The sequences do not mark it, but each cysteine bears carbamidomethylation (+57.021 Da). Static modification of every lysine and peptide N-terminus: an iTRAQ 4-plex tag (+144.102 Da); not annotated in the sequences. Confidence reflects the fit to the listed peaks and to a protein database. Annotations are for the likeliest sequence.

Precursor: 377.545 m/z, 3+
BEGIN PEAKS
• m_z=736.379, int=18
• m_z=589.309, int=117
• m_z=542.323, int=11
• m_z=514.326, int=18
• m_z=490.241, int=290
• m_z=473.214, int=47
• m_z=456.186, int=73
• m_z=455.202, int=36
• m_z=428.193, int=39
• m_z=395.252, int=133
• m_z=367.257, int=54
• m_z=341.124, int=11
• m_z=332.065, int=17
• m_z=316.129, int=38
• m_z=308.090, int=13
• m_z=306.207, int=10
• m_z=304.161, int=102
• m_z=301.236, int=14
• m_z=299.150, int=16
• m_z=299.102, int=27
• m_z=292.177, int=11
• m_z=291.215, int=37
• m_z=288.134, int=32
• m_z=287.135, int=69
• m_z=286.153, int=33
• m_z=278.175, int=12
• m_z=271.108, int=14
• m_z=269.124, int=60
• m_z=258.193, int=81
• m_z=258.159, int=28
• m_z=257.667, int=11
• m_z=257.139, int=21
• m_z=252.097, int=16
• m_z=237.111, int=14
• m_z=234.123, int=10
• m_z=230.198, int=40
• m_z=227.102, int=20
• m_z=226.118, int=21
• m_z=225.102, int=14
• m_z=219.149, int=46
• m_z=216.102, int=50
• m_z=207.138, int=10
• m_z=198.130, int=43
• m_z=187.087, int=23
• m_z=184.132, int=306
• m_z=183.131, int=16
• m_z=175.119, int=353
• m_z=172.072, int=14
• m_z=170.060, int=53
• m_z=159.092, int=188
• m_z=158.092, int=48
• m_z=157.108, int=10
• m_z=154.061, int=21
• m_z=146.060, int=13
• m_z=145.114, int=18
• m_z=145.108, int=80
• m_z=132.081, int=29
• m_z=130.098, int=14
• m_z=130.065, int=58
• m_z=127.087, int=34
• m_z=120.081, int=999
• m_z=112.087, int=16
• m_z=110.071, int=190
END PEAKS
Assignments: 110.071 = H immonium, 112.087 = R-NH3 immonium, 120.081 = F immonium, 145.108 = intact tag, 157.108 = y1-H2O, 158.092 = y1-NH3, 159.092 = W immonium, 175.119 = y1, 198.130 = b2^2, 230.198 = a1, 237.111 = y3-NH3^2, 258.193 = b1, 286.153 = y2-H2O, 287.135 = y2-NH3, 288.134 = int. WE-CO, 304.161 = y2, 316.129 = int. WE, 367.257 = a2, 395.252 = b2, 473.214 = y3-NH3, 490.241 = y3, 514.326 = a3, 542.323 = b3, 589.309 = y4, 736.379 = y5
Match: LHFVWER
ID confidence: near certain
Close rivals: none
Modifications: only the fixed ones; Explained intensity: 71%; Cleavages seen: 6 of 6; Species: Mus musculus; Measured neutral mass: 1129.613 Da; Stretches of unproven order: none

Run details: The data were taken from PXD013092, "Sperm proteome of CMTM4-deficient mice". The sample analysed here came from Mus musculus. Experimental condition: material: sperm; itraq mix: Cmtm4 knockout and wild type. Cleaved with trypsin. Instrument for these spectra: Q Exactive.